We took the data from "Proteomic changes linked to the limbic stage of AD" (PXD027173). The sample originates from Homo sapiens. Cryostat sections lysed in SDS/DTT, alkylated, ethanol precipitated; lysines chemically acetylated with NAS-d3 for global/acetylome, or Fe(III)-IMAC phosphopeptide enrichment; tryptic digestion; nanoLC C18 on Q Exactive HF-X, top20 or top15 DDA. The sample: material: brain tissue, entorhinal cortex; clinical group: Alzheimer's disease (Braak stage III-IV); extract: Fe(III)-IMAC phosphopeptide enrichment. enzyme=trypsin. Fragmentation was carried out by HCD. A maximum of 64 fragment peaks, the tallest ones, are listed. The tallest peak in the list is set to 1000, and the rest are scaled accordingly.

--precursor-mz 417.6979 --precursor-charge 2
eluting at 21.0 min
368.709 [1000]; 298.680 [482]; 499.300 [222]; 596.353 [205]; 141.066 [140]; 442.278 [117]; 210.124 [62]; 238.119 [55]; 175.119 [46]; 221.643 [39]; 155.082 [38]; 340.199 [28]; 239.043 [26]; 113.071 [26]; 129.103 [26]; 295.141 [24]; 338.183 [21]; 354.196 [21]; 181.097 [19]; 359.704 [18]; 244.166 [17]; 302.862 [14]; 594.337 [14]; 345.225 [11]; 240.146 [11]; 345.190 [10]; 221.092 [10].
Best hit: GT[+79.9663]PGPAVR (99%)
Modified residues: phosphorylation on T2
Precursor mass error: +1.9 ppm
Bonds covered: 5 of 7
Protein's organism: Homo sapiens
Neutral mass: 833.381 Da
Assignments: 175.119: y1, 345.225: y3, 442.278: y4, 221.643: y4(2+), 499.300: y5, 596.353: y6, 298.680: y6(2+), 239.043: b2, 340.199: y7-H3PO4(2+), 141.066: b2-H3PO4, 238.119: b3-H3PO4, 295.141: b4-H3PO4, 368.709: parent-H3PO4(2+), 155.082: internal PG